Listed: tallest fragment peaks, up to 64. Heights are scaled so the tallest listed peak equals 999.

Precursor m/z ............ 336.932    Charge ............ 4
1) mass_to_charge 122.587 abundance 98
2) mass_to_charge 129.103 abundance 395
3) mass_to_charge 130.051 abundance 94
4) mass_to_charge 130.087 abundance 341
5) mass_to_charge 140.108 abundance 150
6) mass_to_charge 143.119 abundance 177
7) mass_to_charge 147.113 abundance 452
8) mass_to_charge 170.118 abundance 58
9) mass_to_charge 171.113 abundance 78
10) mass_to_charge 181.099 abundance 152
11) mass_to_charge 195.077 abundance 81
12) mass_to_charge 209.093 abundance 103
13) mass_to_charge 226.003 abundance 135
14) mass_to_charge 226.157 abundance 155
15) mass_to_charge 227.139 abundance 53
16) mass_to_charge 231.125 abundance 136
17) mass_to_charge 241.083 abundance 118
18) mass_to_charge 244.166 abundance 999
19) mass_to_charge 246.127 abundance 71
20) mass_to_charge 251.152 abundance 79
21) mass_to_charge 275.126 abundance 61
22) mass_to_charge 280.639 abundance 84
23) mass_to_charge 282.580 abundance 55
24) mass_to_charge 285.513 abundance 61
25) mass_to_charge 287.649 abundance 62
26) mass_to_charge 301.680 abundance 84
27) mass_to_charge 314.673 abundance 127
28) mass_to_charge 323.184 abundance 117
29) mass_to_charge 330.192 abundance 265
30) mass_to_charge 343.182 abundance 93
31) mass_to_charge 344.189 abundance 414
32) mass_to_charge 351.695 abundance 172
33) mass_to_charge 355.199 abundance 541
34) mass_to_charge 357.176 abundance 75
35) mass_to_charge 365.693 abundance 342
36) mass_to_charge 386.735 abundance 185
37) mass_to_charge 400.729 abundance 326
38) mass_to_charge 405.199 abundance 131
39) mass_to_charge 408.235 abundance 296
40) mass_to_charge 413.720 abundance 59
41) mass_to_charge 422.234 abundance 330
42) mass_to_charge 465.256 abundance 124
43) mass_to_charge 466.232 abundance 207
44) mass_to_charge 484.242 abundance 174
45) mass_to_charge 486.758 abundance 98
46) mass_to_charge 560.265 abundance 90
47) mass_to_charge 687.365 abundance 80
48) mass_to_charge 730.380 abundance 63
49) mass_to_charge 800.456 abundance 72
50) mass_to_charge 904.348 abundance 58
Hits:
- (+43.01)-GGKHHLGLEEPK: strong, 85%
Formula: C58H93N19O18 | Calculated monoisotopic mass: 1343.6946 Da | Share of listed intensity explained: 57% | Bonds covered: 6 of 11 | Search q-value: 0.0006 | Protein: Insulin-like growth factor-binding protein 2 (IGFBP2, P18065) | Residues: 205-216 | Protein's organism: Homo sapiens
Fragment matches:
y1: 147.11
y2: 244.17
y2++: 122.59
b5: 560.27
b5++: 280.64
b7: 730.38
b7++: 365.69
b8++: 422.23
b9++: 486.76
y1-H2O: 129.10
y1-NH3: 130.09
y2-H2O: 226.16
y2-NH3: 227.14
y3-H2O: 355.20
y4-H2O: 484.24
b4-H2O: 405.20
b7-NH3++: 357.18
b8-NH3++: 413.72
internal LG-CO: 143.12
internal LG: 171.11
internal HL: 251.15
internal HH: 275.13
internal GKH: 323.18

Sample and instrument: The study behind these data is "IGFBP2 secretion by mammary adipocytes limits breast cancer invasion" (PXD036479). The sample was prepared from Homo sapiens. The sample: material: conditioned medium; extract: GFP-trap immunoprecipitation after DTBP cross-linking. Proteolysis: trypsin. Fragmentation: HCD; instrument: Q Exactive HF.